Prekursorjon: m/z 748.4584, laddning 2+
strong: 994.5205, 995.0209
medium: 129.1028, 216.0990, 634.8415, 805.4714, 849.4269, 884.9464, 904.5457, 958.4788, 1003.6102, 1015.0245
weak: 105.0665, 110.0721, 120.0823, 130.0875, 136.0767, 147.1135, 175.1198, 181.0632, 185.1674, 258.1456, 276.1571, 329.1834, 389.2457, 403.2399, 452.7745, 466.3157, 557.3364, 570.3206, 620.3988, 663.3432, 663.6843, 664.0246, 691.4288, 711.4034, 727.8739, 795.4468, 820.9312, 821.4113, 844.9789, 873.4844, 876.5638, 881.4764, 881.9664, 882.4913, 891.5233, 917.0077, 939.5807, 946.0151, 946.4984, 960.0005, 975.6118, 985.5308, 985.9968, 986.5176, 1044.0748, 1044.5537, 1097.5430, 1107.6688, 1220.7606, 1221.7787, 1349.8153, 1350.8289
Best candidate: IVNIRPVFPALEK - probable, 90%
Modified residues: none
Chemical formula: C71H118N18O17
Monoisotopic mass: 1494.8922 Da
Precursor mass error: +6.7 ppm
Intensity explained: 14%
Protein: Nuclease SbcCD subunit D (sbcD, A0A8S0WEC3)
Location: 352-364
Precursor neutral mass: 1494.902 Da
Order taken from the database: I1-F8, P9-A10
Fragment ions:
120.0823 → Imm-F
129.1028 → y1-H2O
130.0875 → y1-NH3
147.1135 → y1
185.1674 → a2
258.1456 → y2-H2O
276.1571 → y2
389.2457 → y3
557.3364 → y5
882.4913 → y8-H2O
939.5807 → b8
1107.6688 → b10
1220.7606 → b11
1349.8153 → b12
1350.8289 → b12 iso1
Probable second peptide in the scan: RPVLPGANVVPEGDELKRGDFLLGQGTR, 4+, precursor 748.41. Ions: y1 175.1198, b4 466.3157, b7 691.4288, b8 805.4714, b9 904.5457, b10 1003.6102

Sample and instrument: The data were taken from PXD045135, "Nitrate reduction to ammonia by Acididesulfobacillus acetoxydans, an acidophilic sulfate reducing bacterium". Sample organism: Acididesulfobacillus acetoxydans. Conditions of this sample: strain: DSM 29876; material: cells; medium: anoxic basal medium with glycerol and yeast extract; time: mid-exponential phase; treatment: sulfate as electron acceptor (20 mM sulfate). The peptides result from digestion with trypsin. Fragmentation was carried out by HCD, with Orbitrap Exploris 480 as the instrument.